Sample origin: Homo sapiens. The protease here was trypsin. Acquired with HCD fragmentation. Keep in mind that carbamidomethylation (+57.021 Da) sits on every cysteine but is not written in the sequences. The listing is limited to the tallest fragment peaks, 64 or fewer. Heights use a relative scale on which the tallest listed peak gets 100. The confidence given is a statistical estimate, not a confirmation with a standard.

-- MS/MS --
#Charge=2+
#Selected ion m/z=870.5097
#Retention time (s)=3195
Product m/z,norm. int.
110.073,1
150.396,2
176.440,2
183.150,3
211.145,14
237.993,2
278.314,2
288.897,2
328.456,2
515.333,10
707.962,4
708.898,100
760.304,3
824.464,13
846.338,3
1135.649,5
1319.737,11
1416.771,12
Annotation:
* 708.898 = y_13(2+)
* 211.145 = b_2
* 824.464 = y_7
* 1319.737 = y_12
* 515.333 = y_4
* 1135.649 = y_10
* 183.150 = a_2
Ranked matches:
1. IPIPPSPLTPPDLNLR 0.90
Mods: none | Chemical formula: C81H134N20O22 | Theoretical neutral mass: 1738.9982 Da | Precursor error: +3.8 ppm | Protein: Protein FAM217B (FAM217B, Q9NTX9) | Residues: 103-118 | Neutral mass: 1739.005 Da | Order not shown by the fragments: I1-P2, P5-S6, P7-T9, P10-D12, L13-R16